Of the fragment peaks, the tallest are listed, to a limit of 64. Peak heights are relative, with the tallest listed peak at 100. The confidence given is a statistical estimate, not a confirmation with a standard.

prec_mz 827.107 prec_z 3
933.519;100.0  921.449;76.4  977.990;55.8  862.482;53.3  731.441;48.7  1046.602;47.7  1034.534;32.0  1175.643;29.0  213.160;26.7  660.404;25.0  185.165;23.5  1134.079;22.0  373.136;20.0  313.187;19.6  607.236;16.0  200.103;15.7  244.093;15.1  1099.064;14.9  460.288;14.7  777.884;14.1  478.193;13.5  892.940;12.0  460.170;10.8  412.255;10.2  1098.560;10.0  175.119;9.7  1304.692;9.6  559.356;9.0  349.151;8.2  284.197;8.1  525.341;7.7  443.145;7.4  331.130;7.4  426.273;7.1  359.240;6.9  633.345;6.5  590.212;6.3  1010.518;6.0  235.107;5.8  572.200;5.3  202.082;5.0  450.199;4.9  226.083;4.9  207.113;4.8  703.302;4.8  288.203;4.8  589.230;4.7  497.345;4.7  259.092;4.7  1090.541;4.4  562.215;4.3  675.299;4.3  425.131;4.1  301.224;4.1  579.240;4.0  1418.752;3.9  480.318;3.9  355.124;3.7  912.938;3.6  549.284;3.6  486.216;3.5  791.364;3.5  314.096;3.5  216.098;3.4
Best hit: VLAQLLGMVC(+57.02)EVRPQVHPNYR (confidence 99%)
Modifications: carbamidomethylation on C10
Molecular formula: C109H179N33O29S2
Matched intensity: 39%
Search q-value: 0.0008
Source protein: V-type proton ATPase subunit G 2 (Atp6v1g2, Q9WTT4)
Organism: Mus musculus
Annotated peaks: y1 +R at 175.12, y8 at 1010.52, y10²⁺ +VR at 633.35, y12²⁺ +C(+57.02)E at 777.88, y14²⁺ +MV at 892.94, y15²⁺ +G at 921.45, y16²⁺ +L at 977.99, y17²⁺ +L at 1034.53, y18²⁺ +Q at 1098.56, y19²⁺ +A at 1134.08, b2 +VL at 213.16, b3 +A at 284.20, b4 +Q at 412.26, b5 +L at 525.34, y15-NH3²⁺ at 912.94, a2 at 185.17, a5 at 497.35, int(LAQ) at 313.19, int(LAQL) at 426.27, y18²⁺ M+1 at 1099.06
Further peaks fit a co-eluting peptide: FSNEEIAMATVTALR/2 at m/z 826.92, with b2 at 235.11, y2 at 288.20, b3 at 349.15, y3 at 359.24, y4 at 460.29, b4 at 478.19, y5 at 559.36, b5 at 607.24, y6 at 660.40, y7 at 731.44, y8 at 862.48, y9 at 933.52, y10 at 1046.60, y11 at 1175.64, y12 at 1304.69

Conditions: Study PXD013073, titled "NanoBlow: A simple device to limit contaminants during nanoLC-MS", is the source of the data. The specimen is from Mus musculus. Conditions of this sample: material: brain tryptic digest; dose: 500 ng peptide injected. Proteolytic enzyme: trypsin. The mass spectrometer used was Q Exactive, with HCD as the fragmentation method.